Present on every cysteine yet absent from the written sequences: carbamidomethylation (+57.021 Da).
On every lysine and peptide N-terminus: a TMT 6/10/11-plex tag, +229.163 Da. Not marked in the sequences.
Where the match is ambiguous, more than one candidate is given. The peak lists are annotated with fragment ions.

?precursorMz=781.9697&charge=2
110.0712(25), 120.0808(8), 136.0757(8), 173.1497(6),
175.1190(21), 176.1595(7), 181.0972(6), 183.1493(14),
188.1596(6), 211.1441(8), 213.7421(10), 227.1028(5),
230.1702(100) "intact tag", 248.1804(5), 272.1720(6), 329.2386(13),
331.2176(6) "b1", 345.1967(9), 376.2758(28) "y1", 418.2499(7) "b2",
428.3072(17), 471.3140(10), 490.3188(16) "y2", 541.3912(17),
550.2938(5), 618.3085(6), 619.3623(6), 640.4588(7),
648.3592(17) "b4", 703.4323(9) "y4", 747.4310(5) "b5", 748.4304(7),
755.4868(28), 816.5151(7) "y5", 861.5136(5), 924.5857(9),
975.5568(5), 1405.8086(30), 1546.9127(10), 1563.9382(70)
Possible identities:
1. TSMVVLNVNK 99%
Mods: only the fixed ones
Calculated mass: 1561.9267 Da
Matched intensity: 33%
Backbone bonds with an ion: 7 of 9
Protein match: Supervillin (SVIL, O95425)
Protein's organism: Homo sapiens
Measured neutral mass: 1561.925 Da
Residues the ladder does not order: M3-V4, N7-V8

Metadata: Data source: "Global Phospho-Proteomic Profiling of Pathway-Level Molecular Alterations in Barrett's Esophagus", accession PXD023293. Source species: Homo sapiens. Conditions of this sample: material: esophageal biopsy; multiplexed: Barrett's esophagus, paired adjacent normal and non-Barrett's control biopsies. Enzymatic digestion was performed using trypsin. The measurements were made on Q Exactive HF-X. The peak lists were processed by MaxQuant, which moves fragments of known charge to their 1+ m/z.